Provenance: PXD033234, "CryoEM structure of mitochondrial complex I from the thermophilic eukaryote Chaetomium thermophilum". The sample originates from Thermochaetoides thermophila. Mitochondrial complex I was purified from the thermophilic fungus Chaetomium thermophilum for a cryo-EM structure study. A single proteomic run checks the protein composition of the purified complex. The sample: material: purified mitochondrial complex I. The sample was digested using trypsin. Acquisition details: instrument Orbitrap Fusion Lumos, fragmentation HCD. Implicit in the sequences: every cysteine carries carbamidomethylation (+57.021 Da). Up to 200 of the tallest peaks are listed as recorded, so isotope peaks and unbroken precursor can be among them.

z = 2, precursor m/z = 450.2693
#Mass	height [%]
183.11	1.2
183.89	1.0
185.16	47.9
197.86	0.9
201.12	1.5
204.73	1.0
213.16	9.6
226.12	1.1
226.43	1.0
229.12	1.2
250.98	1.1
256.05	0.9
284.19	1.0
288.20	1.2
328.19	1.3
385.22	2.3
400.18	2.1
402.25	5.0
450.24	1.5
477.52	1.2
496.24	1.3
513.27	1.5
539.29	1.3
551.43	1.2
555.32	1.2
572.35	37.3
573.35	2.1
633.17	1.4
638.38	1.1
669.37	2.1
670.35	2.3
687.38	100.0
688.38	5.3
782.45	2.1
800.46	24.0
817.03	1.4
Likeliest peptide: VLDGLNLR (confidence 0.99)
Molecular formula: C39H70N12O12; Monoisotopic mass: 898.5236 Da; Bonds covered: 5 of 7; Taxon: Chaetomium thermophilum; Observed mass: 898.524 Da; Residues whose order the peaks leave open: G4-L5, L7-R8
Marked peaks: y2 (288.20), y3 (402.25), y5 (572.35), y6 (687.38), y7 (800.46), b2 (213.16), b3 (328.19), y3-NH3 (385.22), y5-NH3 (555.32), y6-H2O (669.37), y6-NH3 (670.35), y7-H2O (782.45), a2 (185.16), internal-LD-CO (201.12), internal-LD (229.12), internal-DGLN (400.18), y5 M+1 (573.35), y6 M+1 (688.38)